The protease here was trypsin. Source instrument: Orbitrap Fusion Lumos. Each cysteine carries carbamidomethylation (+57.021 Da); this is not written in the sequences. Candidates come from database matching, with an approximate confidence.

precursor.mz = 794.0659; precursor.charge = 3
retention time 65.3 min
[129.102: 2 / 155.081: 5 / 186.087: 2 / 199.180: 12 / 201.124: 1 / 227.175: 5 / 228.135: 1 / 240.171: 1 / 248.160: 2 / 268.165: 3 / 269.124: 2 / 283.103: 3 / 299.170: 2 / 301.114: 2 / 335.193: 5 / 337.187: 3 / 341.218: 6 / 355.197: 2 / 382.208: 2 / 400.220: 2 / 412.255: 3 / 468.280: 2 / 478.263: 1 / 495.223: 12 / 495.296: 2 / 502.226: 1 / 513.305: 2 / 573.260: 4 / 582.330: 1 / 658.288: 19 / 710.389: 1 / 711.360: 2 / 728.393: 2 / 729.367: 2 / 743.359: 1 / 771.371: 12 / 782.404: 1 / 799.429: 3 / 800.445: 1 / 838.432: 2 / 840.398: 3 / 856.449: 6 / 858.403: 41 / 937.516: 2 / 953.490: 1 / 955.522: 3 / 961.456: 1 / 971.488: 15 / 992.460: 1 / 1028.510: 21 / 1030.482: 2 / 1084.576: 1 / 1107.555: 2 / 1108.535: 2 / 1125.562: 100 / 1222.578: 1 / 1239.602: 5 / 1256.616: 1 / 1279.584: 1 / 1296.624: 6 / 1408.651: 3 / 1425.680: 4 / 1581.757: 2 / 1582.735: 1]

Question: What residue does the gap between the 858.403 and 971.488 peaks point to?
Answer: A gap of 113.085 fits leucine or isoleucine (L/I), residue mass 113.084.

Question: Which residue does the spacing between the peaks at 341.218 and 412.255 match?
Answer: They sit 71.037 apart, and that matches alanine (A) (residue mass 71.037).

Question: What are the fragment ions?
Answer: 248.16 = y2 | 335.19 = y3 | 495.22 = y4 | 658.29 = y5 | 771.37 = y6 | 858.40 = y7 | 971.49 = y8 | 1028.51 = y9 | 1125.56 = y10 | 1239.60 = y11 | 1296.62 = y12 | 1425.68 = y13 | 1581.76 = y15 | 227.18 = b2 | 341.22 = b3 | 412.26 = b4 | 513.31 = b5 | 728.39 = b7 | 799.43 = b8 | 856.45 = b9 | 955.52 = b10 | 129.10 = y1-H2O | 840.40 = y7-H2O | 1107.56 = y10-H2O | 1108.54 = y10-NH3 | 1222.58 = y11-NH3 | 1408.65 = y13-NH3 | 495.30 = b5-H2O | 582.33 = b6-H2O | 710.39 = b7-H2O | 782.40 = b8-NH3 | 937.52 = b10-H2O | 199.18 = a2 | 155.08 = internal-PG | 186.09 = internal-NA | 201.12 = internal-LS | 228.14 = internal-IN | 268.17 = internal-PGL | 269.12 = internal-GNP | 283.10 = internal-EGN-H2O | 299.17 = internal-INA | 301.11 = internal-EGN | 355.20 = internal-PGLS | 382.21 = internal-NPGL | 400.22 = internal-INAT | 468.28 = internal-PGLSL

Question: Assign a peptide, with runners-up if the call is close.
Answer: IINATSQAGVEGNPGLSLYCSTK
Estimated confidence: firm